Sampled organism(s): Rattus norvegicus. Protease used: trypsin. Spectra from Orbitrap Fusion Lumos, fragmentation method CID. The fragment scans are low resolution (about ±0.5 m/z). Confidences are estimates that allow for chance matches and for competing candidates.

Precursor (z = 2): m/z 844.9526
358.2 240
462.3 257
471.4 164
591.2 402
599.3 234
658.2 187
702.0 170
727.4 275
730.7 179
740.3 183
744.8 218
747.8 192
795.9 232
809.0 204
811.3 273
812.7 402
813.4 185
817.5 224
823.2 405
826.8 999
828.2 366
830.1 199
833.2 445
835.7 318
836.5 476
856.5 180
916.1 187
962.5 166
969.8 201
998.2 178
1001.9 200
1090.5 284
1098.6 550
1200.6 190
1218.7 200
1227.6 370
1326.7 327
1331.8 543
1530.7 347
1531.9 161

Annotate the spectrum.
358.2,b1
462.3,y4
471.4,b2
591.2,y5
599.3,b3
727.4,b4
833.2,y7
835.7,prec-H2O^2
856.5,b5
962.5,y8
1090.5,y9
1098.6,b7
1200.6,y10-H2O
1218.7,y10
1227.6,b8
1326.7,b9
1331.8,y11

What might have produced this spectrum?
[TMT6plex]-QLQQELEEVSTR - 99%

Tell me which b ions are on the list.
b1, b2, b3, b4, b5, b7, b8 and b9.

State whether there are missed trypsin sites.
Zero missed sites.

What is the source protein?
Apolipoprotein A-V (Apoa5, Q9QUH3), residues 90 to 101.